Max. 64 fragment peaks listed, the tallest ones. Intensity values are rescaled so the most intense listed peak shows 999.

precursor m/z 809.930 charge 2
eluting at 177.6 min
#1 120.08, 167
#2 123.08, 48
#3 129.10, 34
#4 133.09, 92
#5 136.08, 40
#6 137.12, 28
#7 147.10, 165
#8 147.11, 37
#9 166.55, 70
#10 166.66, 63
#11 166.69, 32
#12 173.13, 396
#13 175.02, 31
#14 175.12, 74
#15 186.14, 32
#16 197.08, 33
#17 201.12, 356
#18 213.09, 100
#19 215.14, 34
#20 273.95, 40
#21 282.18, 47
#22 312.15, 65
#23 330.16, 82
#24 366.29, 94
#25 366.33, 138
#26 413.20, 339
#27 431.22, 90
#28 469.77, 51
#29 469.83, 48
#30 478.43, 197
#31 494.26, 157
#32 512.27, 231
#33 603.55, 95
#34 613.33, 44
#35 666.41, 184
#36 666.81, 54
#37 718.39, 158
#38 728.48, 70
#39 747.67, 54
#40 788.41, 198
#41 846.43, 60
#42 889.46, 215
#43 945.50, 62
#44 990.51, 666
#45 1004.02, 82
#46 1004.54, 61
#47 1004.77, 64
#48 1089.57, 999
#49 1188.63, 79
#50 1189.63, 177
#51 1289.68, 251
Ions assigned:
175.12 y1
494.26 y4
788.41 y6
889.46 y7
990.51 y8
1089.57 y9
1188.63 y10
1289.68 y11
201.12 b2
330.16 b3
431.22 b4
312.15 b3-H2O
413.20 b4-H2O
512.27 b5-H2O
173.13 a2
120.08 imm F
Interpretation: SIETVVTTFFTFAR - high, 99%
Modifications: none; Molecular formula: C76H115N17O22; Calculated mass: 1617.8403 Da; Organism: Homo sapiens; Measured neutral mass: 1617.845 Da; Order not shown by the fragments: S1-I2, T11-A13

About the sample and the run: Sample source (organism): Homo sapiens. Acquired with HCD fragmentation.